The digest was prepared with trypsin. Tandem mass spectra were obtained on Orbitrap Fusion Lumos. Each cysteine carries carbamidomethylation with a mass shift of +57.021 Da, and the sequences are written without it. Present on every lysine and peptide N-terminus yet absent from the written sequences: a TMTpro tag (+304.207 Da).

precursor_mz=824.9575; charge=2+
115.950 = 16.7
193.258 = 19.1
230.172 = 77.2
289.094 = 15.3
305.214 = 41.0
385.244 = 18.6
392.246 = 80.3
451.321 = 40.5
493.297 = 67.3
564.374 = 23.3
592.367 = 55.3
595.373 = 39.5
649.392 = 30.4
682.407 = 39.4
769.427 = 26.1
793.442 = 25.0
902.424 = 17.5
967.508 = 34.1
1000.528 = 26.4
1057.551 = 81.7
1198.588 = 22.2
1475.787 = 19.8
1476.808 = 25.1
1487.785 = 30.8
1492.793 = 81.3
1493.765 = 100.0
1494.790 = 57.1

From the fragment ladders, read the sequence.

The precursor appears at m/z 824.9575 with charge 2+; its neutral mass is 1647.900 Da.

With water plus a proton (19.018) as the starting point, the y ladder from the C-terminus reads:
y1 451.321: +432.303 = K(+304.21)
y3 595.373: +144.052 = maybe G + S; order not shown
y4 682.407: +87.034 = S
y? 1000.528: +318.121 = an unread stretch
y? 1057.551: +57.023 = G
Remaining mass between the last y ion and MH+: 591.36 = maybe M + R, after taking off the terminal +304.21; order not shown

b ladder as read from the N-terminus, with a proton (1.007) as the base:
b1 392.246: +391.239 = S with the terminal +304.21
b2 493.297: +101.051 = T
b3 592.367: +99.070 = V
b4 649.392: +57.025 = G
b6 793.442: +144.050 = maybe G + S; order not shown
b8 967.508: +174.066 = a mass that would fit S + S
b? 1198.588: +231.080 = maybe A + C(+57.02); order not shown
Gap from the last b ion to MH+ - H2O: 432.31 = K(+304.21)

Together the steps give STVG<gap 144.050><gap 174.066>S<gap 144.052>K, with each open stretch written as its mass.

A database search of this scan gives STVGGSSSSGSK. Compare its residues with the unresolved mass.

Gap 144.050 -> GS (144.053)
Gap 174.066 -> SS (174.064)
Gap 144.052 -> GS (144.053)
Its calculated mass is 1647.892 Da, and the precursor gives 1647.900.

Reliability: secure, 99%
Identified fragments: y9 (1057.551), b1 (392.246), b2 (493.297), b3 (592.367), intact tag (305.214), y1 (451.321), y3 (595.373), y4 (682.407), b8 (967.508), b4 (649.392), y8 (1000.528), b6 (793.442), a3 (564.374), b11 (1198.588)